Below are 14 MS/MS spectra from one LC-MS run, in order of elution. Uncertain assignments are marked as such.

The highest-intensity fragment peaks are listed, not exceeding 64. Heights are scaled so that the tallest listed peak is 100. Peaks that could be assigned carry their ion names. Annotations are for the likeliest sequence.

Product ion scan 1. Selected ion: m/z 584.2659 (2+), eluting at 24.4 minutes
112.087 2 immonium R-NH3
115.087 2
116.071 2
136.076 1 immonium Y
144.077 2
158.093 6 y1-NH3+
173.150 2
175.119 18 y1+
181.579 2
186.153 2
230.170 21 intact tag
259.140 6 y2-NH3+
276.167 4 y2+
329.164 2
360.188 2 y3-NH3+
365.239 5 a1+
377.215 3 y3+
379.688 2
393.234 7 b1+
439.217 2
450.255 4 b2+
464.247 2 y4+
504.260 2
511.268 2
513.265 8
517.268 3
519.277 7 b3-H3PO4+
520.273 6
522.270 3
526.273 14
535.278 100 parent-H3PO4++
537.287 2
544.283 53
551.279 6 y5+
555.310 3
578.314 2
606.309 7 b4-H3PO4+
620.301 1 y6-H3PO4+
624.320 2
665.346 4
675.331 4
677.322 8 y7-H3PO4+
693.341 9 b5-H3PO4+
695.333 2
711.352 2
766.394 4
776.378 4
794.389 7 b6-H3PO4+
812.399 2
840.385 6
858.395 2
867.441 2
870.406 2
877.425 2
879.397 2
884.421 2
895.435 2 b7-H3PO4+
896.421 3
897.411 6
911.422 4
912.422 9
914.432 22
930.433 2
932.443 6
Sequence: [TMT6plex]-YGS[Phospho]SSTTR
Estimated confidence: 0.90
Could also be: [TMT6plex]-YGSS[Phospho]STTR (confidence 0.10)
Modified residues: a TMT 6/10/11-plex tag on the N-terminus and phosphorylation on S3 | Protein: Polyadenylate-binding protein-interacting protein 1, putative (PF3D7_1107300, Q8IIS9)

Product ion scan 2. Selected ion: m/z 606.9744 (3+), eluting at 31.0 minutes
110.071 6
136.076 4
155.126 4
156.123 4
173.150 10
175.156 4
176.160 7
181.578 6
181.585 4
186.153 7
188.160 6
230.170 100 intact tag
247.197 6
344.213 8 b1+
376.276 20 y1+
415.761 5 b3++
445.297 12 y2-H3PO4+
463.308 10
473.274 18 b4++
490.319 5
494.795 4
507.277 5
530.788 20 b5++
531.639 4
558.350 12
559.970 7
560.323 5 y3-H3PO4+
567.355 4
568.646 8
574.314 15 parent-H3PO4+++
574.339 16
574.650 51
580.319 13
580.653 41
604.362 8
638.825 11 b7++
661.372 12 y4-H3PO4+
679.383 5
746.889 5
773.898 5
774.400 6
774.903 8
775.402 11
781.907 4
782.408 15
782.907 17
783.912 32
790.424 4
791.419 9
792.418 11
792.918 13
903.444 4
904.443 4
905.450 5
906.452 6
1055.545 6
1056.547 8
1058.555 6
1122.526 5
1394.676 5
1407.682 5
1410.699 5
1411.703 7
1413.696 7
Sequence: [TMT6plex]-NK[TMT6plex]EDDTDS[Phospho]K[TMT6plex]
Estimated confidence: 0.70
Could also be: [TMT6plex]-NK[TMT6plex]EDDT[Phospho]DSK[TMT6plex] (confidence 0.25)
Protein: Uncharacterized protein (PF3D7_1473400, Q8IKA3)

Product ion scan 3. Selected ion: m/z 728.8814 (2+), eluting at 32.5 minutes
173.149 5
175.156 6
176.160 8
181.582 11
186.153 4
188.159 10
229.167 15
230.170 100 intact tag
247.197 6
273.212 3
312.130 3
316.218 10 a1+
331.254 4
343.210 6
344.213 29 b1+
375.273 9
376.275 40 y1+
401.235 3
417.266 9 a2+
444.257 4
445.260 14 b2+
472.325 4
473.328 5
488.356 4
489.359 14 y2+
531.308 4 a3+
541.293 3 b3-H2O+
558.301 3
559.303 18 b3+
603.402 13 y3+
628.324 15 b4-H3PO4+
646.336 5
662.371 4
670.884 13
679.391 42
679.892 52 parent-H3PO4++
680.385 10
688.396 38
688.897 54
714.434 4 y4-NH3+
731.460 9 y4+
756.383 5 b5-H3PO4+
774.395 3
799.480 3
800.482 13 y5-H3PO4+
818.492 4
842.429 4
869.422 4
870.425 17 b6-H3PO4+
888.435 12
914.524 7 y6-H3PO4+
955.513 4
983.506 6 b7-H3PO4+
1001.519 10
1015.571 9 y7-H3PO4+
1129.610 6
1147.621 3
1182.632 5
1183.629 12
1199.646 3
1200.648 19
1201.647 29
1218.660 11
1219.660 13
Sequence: [TMT6plex]-NTNS[Phospho]QNIK[TMT6plex]
Estimated confidence: 0.99
Could also be: none close
Modified residues: a TMT 6/10/11-plex tag on the N-terminus, phosphorylation on S4 and a TMT 6/10/11-plex tag on K8 | Protein: Uncharacterized protein (PF3D7_1458300, Q8IKP8)

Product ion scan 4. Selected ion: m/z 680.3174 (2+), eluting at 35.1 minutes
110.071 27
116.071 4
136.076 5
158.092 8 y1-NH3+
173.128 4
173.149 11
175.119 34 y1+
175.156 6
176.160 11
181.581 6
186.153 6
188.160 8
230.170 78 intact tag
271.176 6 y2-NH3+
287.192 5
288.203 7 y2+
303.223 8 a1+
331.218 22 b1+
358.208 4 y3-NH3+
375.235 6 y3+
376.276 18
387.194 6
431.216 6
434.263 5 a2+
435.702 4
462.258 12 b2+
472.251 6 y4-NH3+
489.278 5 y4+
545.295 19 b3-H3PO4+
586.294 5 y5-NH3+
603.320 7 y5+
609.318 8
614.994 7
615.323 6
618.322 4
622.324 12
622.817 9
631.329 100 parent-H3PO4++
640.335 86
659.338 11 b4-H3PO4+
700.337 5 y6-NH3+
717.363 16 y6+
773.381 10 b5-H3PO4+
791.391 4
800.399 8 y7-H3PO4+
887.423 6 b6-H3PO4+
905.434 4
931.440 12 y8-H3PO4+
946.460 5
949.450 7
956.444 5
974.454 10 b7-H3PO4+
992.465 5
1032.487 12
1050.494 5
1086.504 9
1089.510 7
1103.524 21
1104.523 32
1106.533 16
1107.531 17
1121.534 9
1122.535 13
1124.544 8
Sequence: [TMT6plex]-TMT[Phospho]NNNSLR
Estimated confidence: 0.99
Could also be: none close
Modified residues: a TMT 6/10/11-plex tag on the N-terminus and phosphorylation on T3 | Protein: Uncharacterized protein (PF3D7_1327300, A0A5K1K8E0)

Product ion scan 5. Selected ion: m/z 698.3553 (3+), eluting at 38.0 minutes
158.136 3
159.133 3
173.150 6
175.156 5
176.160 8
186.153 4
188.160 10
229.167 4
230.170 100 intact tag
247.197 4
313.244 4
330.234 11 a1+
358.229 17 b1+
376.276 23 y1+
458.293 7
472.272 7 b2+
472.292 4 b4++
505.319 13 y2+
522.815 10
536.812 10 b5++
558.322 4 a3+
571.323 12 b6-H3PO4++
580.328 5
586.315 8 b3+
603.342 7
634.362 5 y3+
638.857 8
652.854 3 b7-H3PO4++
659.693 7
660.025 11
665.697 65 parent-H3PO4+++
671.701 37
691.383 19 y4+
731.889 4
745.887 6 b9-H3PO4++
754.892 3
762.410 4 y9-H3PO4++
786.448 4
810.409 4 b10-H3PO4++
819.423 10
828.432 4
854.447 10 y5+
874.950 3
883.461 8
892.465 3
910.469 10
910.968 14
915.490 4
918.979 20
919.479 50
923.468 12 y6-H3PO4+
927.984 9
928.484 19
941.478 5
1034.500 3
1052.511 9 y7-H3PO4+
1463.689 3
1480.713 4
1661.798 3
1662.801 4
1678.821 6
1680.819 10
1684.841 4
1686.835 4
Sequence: [TMT6plex]-QNNK[TMT6plex]ES[Phospho]YGEEK[TMT6plex]
Estimated confidence: 0.99
Could also be: none close
Modified residues: a TMT 6/10/11-plex tag on the N-terminus, a TMT 6/10/11-plex tag on K4, phosphorylation on S6 and a TMT 6/10/11-plex tag on K11 | Protein: Rhoptry protein (PF3D7_1466900, Q8IKG8)

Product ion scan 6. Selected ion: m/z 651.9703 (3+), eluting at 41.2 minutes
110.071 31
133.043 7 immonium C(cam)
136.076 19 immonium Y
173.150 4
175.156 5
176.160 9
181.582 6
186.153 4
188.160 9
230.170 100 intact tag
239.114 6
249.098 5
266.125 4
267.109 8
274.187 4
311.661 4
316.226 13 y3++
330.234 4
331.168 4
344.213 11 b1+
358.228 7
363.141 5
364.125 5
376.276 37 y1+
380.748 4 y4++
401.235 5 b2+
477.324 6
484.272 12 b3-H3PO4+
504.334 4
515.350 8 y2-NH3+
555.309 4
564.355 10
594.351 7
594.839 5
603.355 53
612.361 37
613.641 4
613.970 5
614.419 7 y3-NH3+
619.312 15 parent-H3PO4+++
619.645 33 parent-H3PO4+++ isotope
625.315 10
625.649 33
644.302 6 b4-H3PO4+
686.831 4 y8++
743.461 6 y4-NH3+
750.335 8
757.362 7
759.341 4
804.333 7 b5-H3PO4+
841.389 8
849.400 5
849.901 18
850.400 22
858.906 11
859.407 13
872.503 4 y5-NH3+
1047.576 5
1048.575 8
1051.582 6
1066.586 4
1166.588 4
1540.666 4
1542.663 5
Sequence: [TMT6plex]-NGT[Phospho]C[Carbamidomethyl]C[Carbamidomethyl]YEEVRK[TMT6plex]
Estimated confidence: 0.99
Could also be: none close
Modified residues: a TMT 6/10/11-plex tag on the N-terminus, phosphorylation on T3, carbamidomethylation on C4, carbamidomethylation on C5 and a TMT 6/10/11-plex tag on K11 | Protein: ethanolamine-phosphate cytidylyltransferase (PF3D7_1347700, Q8IDM2)

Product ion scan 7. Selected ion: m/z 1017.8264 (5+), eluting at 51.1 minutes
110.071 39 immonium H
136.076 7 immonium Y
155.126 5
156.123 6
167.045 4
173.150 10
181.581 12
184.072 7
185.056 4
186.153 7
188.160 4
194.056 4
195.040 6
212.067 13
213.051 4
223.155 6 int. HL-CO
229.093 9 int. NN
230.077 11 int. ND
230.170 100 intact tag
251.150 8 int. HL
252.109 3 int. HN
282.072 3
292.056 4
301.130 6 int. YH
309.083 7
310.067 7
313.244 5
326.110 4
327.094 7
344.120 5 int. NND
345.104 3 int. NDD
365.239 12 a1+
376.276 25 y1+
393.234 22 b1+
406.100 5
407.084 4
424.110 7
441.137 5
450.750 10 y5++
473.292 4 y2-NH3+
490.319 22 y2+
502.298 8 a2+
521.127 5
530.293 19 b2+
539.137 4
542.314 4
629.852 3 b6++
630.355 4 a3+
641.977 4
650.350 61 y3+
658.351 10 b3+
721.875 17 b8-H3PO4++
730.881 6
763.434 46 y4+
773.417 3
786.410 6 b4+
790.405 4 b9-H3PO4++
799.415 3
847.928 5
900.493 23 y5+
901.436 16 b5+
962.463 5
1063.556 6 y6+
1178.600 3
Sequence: [TMT6plex]-YHQQDK[TMT6plex]S[Phospho]DHNNDGDNNNDDNNNDNNNNDDNYHLC[Carbamidomethyl]NK[TMT6plex]
Estimated confidence: 0.90
Could also be: none close
Modified residues: a TMT 6/10/11-plex tag on the N-terminus, a TMT 6/10/11-plex tag on K6, phosphorylation on S7, carbamidomethylation on C34 and a TMT 6/10/11-plex tag on K36 | Protein: AP2 domain transcription factor, putative (PF3D7_0613800, C6KSY0)

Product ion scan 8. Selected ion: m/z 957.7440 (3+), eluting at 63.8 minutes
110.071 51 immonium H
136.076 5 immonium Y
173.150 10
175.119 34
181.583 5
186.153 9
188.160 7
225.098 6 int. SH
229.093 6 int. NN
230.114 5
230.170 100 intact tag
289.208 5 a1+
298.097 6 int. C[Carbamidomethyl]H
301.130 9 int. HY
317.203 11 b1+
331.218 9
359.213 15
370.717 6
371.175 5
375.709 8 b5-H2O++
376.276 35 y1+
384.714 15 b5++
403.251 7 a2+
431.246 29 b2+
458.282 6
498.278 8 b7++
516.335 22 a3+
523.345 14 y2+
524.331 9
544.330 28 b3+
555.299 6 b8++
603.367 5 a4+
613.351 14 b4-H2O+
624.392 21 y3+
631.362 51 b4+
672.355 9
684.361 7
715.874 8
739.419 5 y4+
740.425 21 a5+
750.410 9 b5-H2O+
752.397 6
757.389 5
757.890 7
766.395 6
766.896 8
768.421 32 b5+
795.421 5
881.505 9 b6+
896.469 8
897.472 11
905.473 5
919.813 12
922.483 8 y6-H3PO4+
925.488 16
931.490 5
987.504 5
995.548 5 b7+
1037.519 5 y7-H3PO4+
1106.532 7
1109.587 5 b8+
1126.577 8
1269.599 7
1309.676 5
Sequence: [TMT6plex]-SNISHINNC[Carbamidomethyl]HYS[Phospho]DS[Phospho]NDTFK[TMT6plex]
Estimated confidence: 0.60
Could also be: [TMT6plex]-SNISHINNC[Carbamidomethyl]HY[Phospho]SDS[Phospho]NDTFK[TMT6plex] (confidence 0.35)
Protein: TOG domain-containing protein (PF3D7_1322200, A0A5K1K9E8)

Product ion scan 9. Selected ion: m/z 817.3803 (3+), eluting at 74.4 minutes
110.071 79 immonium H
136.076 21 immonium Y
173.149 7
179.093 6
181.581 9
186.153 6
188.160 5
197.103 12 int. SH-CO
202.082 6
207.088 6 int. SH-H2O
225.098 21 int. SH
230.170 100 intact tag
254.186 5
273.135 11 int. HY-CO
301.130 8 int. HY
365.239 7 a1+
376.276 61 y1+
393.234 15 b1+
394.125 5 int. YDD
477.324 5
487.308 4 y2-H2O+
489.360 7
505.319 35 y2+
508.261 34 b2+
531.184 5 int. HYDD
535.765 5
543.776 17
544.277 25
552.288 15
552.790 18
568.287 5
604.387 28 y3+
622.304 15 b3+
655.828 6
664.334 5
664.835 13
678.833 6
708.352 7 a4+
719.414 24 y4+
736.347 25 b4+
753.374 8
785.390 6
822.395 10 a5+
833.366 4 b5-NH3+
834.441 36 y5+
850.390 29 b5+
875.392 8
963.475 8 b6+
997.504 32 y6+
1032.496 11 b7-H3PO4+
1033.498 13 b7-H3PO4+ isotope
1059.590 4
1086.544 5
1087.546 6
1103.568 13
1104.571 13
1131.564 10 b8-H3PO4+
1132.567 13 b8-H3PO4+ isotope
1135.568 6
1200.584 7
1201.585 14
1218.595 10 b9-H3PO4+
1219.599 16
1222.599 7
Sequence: [TMT6plex]-YDNNNLS[Phospho]VSHYDDVEK[TMT6plex]
Estimated confidence: 0.80
Could also be: [TMT6plex]-YDNNNLSVS[Phospho]HYDDVEK[TMT6plex] (confidence 0.20)
Protein: non-specific serine/threonine protein kinase (PF3D7_0317200, O77385)

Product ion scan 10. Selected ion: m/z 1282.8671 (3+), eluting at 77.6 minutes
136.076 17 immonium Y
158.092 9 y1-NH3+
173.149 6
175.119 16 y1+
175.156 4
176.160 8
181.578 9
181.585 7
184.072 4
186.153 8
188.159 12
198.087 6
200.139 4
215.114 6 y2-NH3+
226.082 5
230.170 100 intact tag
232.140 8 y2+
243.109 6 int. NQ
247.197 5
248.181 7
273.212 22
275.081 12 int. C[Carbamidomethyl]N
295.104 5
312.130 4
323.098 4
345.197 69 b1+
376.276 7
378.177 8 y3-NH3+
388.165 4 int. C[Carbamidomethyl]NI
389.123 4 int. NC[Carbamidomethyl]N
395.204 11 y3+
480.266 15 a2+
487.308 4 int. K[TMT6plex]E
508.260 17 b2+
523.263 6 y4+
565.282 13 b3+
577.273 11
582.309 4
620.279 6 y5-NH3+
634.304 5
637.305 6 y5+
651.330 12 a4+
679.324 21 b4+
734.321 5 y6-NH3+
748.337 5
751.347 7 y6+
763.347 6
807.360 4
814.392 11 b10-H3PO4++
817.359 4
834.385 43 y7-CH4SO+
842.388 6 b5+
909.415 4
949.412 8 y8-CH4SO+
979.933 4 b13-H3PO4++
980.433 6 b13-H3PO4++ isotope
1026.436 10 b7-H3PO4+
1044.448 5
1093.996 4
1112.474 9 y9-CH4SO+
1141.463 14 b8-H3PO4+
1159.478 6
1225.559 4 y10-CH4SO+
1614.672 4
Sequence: [TMT6plex]-DYGNYS[Phospho]DDK[TMT6plex]EGC[Carbamidomethyl]NINC[Carbamidomethyl]NIYDM[Oxidation]NNQYGR
Estimated confidence: 0.75
Could also be: [TMT6plex]-DYGNYSDDK[TMT6plex]EGC[Carbamidomethyl]NINC[Carbamidomethyl]NIY[Phospho]DM[Oxidation]NNQYGR (confidence 0.25)
Protein: Uncharacterized protein (PF3D7_1308400, C0H5A6)

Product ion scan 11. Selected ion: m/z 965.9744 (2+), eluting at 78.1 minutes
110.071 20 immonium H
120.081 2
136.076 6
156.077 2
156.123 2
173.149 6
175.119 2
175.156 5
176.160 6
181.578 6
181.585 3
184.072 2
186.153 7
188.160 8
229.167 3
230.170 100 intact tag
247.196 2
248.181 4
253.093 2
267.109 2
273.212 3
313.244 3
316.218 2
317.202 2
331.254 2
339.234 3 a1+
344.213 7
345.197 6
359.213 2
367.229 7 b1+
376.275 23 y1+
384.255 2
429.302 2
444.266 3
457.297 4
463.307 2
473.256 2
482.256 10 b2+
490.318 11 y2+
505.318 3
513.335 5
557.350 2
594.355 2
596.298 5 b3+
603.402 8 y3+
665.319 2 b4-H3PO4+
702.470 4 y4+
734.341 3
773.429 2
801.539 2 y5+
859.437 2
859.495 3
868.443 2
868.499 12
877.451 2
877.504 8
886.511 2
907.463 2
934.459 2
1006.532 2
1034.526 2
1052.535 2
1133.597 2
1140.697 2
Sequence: [TMT6plex]-HDNS[Phospho]S[Phospho]SIVVLNK[TMT6plex]
Estimated confidence: 0.40
Could also be: [TMT6plex]-HDNS[Phospho]SS[Phospho]IVVLNK[TMT6plex] (confidence 0.30); [TMT6plex]-HDNSS[Phospho]S[Phospho]IVVLNK[TMT6plex] (confidence 0.25)
Protein: Uncharacterized protein (PF3D7_1021700, Q8IJI6)

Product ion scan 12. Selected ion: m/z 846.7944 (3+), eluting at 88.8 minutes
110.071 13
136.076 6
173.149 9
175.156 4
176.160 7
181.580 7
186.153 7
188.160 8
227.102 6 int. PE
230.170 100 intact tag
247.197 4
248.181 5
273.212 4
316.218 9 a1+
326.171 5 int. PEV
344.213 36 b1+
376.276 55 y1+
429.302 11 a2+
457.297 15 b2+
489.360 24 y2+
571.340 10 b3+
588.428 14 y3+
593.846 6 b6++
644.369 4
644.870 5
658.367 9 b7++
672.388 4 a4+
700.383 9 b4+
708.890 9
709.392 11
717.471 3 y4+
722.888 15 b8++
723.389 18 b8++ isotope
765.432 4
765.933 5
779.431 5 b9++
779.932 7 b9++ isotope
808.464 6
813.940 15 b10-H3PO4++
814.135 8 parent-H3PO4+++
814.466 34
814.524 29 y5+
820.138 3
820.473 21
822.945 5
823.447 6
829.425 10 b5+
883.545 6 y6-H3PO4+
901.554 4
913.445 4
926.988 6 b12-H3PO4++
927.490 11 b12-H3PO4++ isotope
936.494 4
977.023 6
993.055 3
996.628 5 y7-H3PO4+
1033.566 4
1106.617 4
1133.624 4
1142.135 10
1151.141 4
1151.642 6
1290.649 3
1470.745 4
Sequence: [TMT6plex]-NINEEK[TMT6plex]EELS[Phospho]PEVIK[TMT6plex]
Estimated confidence: 0.99
Could also be: none close
Modified residues: a TMT 6/10/11-plex tag on the N-terminus, a TMT 6/10/11-plex tag on K6, phosphorylation on S10 and a TMT 6/10/11-plex tag on K15 | Protein: NTF2 domain-containing protein (PF3D7_1423700, Q8ILL5)

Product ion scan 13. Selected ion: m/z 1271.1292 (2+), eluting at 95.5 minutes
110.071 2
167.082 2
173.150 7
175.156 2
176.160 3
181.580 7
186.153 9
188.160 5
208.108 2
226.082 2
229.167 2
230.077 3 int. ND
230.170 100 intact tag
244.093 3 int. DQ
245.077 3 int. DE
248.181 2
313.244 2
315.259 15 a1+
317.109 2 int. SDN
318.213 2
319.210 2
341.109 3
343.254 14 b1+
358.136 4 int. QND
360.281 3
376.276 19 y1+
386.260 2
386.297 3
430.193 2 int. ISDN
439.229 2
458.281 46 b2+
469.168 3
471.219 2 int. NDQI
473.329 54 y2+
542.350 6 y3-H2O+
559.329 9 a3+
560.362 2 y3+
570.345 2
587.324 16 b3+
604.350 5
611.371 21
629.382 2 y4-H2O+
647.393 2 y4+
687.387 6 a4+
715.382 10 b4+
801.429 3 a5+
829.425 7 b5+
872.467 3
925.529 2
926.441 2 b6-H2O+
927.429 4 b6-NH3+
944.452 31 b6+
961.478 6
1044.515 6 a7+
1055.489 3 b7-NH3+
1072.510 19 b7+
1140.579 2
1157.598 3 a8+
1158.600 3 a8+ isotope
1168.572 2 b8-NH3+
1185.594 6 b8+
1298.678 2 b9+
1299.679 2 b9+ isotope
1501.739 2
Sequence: [TMT6plex]-IDEQNDQIISDNLS[Phospho]SSPK[TMT6plex]
Estimated confidence: 0.50
Could also be: [TMT6plex]-IDEQNDQIIS[Phospho]DNLSSSPK[TMT6plex] (confidence 0.40)
Protein: Regulator of chromosome condensation-PP1-interacting protein (PF3D7_0919900, Q8I2V4)

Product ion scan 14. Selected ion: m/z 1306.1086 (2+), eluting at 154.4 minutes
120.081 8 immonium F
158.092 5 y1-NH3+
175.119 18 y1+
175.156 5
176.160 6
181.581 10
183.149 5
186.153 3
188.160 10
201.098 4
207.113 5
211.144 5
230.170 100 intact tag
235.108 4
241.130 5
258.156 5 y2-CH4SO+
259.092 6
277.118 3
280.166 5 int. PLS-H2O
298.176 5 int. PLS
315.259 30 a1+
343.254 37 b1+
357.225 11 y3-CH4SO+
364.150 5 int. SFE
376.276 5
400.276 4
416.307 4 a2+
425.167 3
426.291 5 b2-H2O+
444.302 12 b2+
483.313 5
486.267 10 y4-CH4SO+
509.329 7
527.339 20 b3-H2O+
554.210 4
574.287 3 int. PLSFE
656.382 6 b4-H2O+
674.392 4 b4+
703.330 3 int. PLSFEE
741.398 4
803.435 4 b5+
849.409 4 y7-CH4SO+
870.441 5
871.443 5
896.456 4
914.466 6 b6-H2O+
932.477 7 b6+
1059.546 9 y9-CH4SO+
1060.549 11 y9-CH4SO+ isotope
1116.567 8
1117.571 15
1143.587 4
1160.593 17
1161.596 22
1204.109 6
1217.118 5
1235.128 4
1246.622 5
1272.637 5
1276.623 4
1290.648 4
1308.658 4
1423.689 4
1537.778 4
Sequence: [TMT6plex]-LTTEEELFDT[Phospho]PLSFEEVM[Oxidation]R
Estimated confidence: 0.70
Could also be: [TMT6plex]-LTTEEELFDTPLS[Phospho]FEEVM[Oxidation]R (confidence 0.15)
Protein: Uncharacterized protein (PF3D7_1237500, Q8I548)

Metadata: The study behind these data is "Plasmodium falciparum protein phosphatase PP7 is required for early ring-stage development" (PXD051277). The sample is from Plasmodium falciparum 3D7. Saponin-lysed schizont pellets, urea lysis, LysC/trypsin digestion, TMT10plex labelling and pooling, SMOAC (TiO2 then Fe-NTA) phosphopeptide enrichment, basic reversed-phase fractionation; Orbitrap Eclipse with HCD MS2 or SPS-MS3 acquisition. The enzyme used for digestion was trypsin. MS instrument: Orbitrap Eclipse | fragmentation: HCD.